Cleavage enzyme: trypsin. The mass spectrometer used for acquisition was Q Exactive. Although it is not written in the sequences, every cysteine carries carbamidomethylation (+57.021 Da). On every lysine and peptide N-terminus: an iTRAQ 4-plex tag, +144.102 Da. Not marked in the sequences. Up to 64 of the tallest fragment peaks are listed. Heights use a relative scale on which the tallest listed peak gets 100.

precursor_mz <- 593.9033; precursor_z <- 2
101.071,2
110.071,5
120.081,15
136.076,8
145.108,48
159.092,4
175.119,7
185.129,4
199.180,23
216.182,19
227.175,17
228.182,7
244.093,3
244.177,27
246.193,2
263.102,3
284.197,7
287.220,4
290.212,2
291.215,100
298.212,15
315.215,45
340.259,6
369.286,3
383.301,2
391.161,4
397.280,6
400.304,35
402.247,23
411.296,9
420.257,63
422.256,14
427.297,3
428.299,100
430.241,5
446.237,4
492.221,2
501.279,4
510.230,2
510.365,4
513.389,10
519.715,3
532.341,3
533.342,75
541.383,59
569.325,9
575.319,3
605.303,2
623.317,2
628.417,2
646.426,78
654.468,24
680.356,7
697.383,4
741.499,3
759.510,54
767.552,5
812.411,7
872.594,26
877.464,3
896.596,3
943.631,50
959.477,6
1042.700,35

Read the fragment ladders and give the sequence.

The precursor has m/z 593.9033 and charge 2+, which gives a neutral mass of 1185.792 Da.

y ions in order from the C-terminus, measured from water plus a proton (19.018):
y1 291.215: +272.197 = K(+144.10)
y2 420.257: +129.042 = E
y3 533.342: +113.085 = L/I
y4 646.426: +113.084 = L/I
y5 759.510: +113.084 = L/I
y6 872.594: +113.084 = L/I
y7 943.631: +71.037 = A
MH+ exceeds the last y ion by 243.17, corresponding to V with the terminal +144.10

b series, reading in from the N-terminus, initial value a proton (1.007):
b1 244.177: +243.170 = V with the terminal +144.10
b2 315.215: +71.038 = A
b3 428.299: +113.084 = L/I
b4 541.383: +113.084 = L/I
b5 654.468: +113.085 = L/I
b6 767.552: +113.084 = L/I
b7 896.596: +129.044 = E
MH+ - H2O - last b ion: 272.19 = K(+144.10)

Matched to VALLLLEK, 1185.794 Da calc. The masses do not tell L from I, so that choice is not read from the ladders.

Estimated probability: 0.99
Assigned peaks: tag ion = 145.108, int. AL = 185.129, int. LL-28 = 199.180, a1 = 216.182, int. LL = 227.175, b1 = 244.177, a2 = 287.220, y1 = 291.215, int. ALL = 298.212, b2 = 315.215, int. LLL = 340.259, a3 = 400.304, y2-18 = 402.247, int. ALLL = 411.296, y2 = 420.257, b3 = 428.299, a4 = 513.389, y3 = 533.342, b4 = 541.383, y4-18 = 628.417, y4 = 646.426, b5 = 654.468, y5-18 = 741.499, y5 = 759.510, b6 = 767.552, y6 = 872.594, b7 = 896.596, y7 = 943.631